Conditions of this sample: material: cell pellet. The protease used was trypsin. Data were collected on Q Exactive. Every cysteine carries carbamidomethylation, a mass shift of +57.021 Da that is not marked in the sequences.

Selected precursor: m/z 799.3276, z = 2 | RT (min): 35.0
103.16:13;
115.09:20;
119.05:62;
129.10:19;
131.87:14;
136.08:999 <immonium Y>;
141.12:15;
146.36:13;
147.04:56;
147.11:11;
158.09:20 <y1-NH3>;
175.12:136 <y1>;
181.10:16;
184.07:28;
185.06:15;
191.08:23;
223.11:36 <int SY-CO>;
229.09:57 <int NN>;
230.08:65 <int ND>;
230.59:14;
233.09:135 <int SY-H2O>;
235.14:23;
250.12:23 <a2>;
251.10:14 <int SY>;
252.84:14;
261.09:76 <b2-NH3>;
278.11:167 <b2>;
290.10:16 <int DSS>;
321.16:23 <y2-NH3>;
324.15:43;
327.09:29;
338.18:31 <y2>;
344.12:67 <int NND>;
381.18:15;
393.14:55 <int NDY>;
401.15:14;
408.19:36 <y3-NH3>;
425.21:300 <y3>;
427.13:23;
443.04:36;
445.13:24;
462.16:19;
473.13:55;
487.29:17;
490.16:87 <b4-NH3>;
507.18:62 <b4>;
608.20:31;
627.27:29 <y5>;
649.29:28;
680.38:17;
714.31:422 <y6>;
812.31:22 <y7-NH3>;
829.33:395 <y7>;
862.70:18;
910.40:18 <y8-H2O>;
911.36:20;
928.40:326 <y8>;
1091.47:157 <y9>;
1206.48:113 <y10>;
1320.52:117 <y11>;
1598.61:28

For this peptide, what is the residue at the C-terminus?
R, that is, arginine.

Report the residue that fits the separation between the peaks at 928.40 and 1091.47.
The residue mass of tyrosine (Y) is 163.06, which matches the gap of 163.07.

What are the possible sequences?
YNNDYVDSSDSYR (0.99)